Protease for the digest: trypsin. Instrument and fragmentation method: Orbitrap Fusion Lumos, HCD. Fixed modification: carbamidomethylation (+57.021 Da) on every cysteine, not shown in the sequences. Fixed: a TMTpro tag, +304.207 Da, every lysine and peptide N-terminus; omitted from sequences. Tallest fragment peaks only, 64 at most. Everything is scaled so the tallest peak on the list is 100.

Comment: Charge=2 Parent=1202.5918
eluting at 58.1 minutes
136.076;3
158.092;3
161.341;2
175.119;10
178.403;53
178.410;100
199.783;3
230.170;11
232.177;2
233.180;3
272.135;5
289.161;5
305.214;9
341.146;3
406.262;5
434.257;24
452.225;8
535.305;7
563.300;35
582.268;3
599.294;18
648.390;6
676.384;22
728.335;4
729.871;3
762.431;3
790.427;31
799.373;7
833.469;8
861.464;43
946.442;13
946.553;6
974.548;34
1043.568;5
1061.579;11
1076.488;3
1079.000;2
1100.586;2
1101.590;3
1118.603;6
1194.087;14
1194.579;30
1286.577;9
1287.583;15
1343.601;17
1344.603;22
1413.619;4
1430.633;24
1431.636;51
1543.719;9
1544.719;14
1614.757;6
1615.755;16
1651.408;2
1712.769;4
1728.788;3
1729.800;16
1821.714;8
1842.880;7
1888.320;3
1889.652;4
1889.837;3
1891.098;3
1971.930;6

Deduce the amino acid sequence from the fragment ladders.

Neutral mass 2403.169 Da (precursor m/z 1202.5918, 2+).

y ladder from the C-terminus, baseline water + proton = 19.018:
y1 175.119: +156.101 = R
y2 289.161: +114.042 = N
y3 452.225: +163.064 = Y
y4 599.294: +147.069 = F
y5 728.335: +129.041 = E
y6 799.373: +71.038 = A
y7 946.442: +147.069 = F
y ion 1286.577: +340.135 = a gap, left open
y ion 1343.601: +57.024 = G
y ion 1430.633: +87.032 = S
y ion 1543.719: +113.086 = L/I
y ion 1614.757: +71.038 = A
y ion 1728.788: +114.031 = N
End of the y ladder to MH+: 675.39 = a gap, left open

We read the b series from the N-terminus, starting from a proton (1.007):
b1 434.257: +433.250 = E with the terminal +304.21
b2 563.300: +129.043 = E
b3 676.384: +113.084 = L/I
b4 790.427: +114.043 = N
b5 861.464: +71.037 = A
b6 974.548: +113.084 = L/I
b7 1061.579: +87.031 = S
b8 1118.603: +57.024 = G

Sequence with mass gaps: EELNALSG{340.135}FAEFYNR. L stands for leucine or isoleucine, which have the same mass.

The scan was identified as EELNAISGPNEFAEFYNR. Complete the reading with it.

The gap of 340.135 is PNE, calculated 340.138.
Whole peptide: calculated 2403.167 Da, measured 2403.169.

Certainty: very strong
Peak labels: 136.076 = imm. Y, 158.092 = y1-NH3, 175.119 = y1, 272.135 = y2-NH3, 289.161 = y2, 305.214 = tag ion, 341.146 = internal-PNE, 406.262 = a1, 434.257 = b1, 452.225 = y3, 535.305 = a2, 563.300 = b2, 582.268 = y4-NH3, 599.294 = y4, 648.390 = a3, 676.384 = b3, 728.335 = y5, 762.431 = a4, 790.427 = b4, 799.373 = y6, 833.469 = a5, 861.464 = b5, 946.442 = y7, 946.553 = a6, 974.548 = b6, 1043.568 = b7-H2O, 1061.579 = b7, 1100.586 = b8-H2O, 1101.590 = b8-H2O M+1, 1118.603 = b8, 1194.087 = parent-NH3^2, 1194.579 = parent-NH3^2 M+1, 1286.577 = y10, 1343.601 = y11, 1344.603 = y11 M+1, 1413.619 = y12-NH3, 1430.633 = y12, 1543.719 = y13, 1544.719 = y13 M+1, 1614.757 = y14, 1728.788 = y15